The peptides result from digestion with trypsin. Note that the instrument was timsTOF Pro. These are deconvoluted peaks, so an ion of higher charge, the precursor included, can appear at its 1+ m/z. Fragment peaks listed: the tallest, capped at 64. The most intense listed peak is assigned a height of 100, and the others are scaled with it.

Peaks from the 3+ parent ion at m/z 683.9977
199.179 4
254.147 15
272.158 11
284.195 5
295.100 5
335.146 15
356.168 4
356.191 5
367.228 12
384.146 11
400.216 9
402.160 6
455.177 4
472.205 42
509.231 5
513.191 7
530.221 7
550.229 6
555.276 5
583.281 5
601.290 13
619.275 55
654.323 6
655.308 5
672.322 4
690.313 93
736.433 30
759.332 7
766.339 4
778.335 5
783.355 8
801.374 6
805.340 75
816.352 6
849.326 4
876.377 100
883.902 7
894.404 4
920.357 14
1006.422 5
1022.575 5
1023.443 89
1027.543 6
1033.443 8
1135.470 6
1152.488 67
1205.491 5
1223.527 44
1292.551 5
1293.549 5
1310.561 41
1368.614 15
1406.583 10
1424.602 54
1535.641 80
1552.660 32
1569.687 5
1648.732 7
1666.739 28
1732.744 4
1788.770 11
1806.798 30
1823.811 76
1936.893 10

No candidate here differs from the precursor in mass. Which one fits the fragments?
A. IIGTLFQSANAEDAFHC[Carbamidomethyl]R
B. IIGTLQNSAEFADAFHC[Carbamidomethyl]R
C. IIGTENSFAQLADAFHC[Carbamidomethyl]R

Candidate B, IIGTLQNSAEFADAFHC[Carbamidomethyl]R. Count the b and y ions that match: 10 for A, 17 for B and 10 for C.

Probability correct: 99%
Peak identities: 199.179 a2 | 254.147 internal IGT-H2O | 272.158 internal IGT | 284.195 b3 | 335.146 y2 | 356.191 internal LQN | 400.216 internal GTLQ | 402.160 internal NSAE | 455.177 y3-NH3 | 472.205 y3 | 619.275 y4 | 690.313 y5 | 805.340 y6 | 876.377 y7 | 883.902 y15 2+ | 1006.422 y8-NH3 | 1023.443 y8 | 1027.543 b10 | 1135.470 y9-NH3 | 1152.488 y9 | 1223.527 y10 | 1292.551 y11-H2O | 1293.549 y11-H2O M+1 | 1310.561 y11 | 1406.583 y12-H2O | 1424.602 y12 | 1535.641 y13-NH3 | 1552.660 y13 | 1648.732 y14-NH3 | 1806.798 y16-NH3 | 1823.811 y16 | 1936.893 y17